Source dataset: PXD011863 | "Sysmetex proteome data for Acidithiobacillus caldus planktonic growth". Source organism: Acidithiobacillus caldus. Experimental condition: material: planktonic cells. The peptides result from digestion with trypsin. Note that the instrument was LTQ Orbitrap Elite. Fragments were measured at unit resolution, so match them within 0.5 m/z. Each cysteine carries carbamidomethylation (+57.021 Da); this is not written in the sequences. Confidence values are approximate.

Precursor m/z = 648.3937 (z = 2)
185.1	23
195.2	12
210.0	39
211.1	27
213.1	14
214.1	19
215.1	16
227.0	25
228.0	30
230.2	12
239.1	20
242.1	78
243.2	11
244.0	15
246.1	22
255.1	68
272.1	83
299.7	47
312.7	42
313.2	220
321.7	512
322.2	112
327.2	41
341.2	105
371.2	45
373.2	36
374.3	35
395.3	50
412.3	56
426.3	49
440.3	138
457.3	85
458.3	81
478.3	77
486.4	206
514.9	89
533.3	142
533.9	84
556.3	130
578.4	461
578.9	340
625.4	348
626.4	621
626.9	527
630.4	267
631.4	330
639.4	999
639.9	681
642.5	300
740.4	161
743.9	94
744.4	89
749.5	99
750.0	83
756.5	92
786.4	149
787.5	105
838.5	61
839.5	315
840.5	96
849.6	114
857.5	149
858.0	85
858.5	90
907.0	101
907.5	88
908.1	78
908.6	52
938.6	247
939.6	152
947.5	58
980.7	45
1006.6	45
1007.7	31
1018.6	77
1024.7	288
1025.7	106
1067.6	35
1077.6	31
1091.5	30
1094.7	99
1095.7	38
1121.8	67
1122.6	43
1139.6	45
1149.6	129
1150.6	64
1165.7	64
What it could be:
1. LAGVVVDRLTPR - 0.99
Modified residues: none
Error: +0.6 ppm
Share of listed intensity explained: 36%
Bond coverage: 9 of 11
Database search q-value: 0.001
Protein's organism: Acidithiobacillus caldus
Residues the ladder does not order: L1-A2, V6-D7
Assignments: 185.1 b2, 242.1 b3, 255.1 y2-17, 272.1 y2, 313.2 a4, 341.2 b4, 373.2 y3, 412.3 a5, 440.3 b5, 478.3 y8^2, 486.4 y4, 556.3 y10^2, 625.4 y5-17, 639.4 parent-18^2, 642.5 y5, 740.4 y6-17, 838.5 y7-18, 938.6 y8-17, 939.6 y8-17 13C, 1006.6 b10-18, 1024.7 b10, 1025.7 b10 13C, 1094.7 y10-17, 1095.7 y10-17 13C, 1121.8 b11, 1165.7 y11-17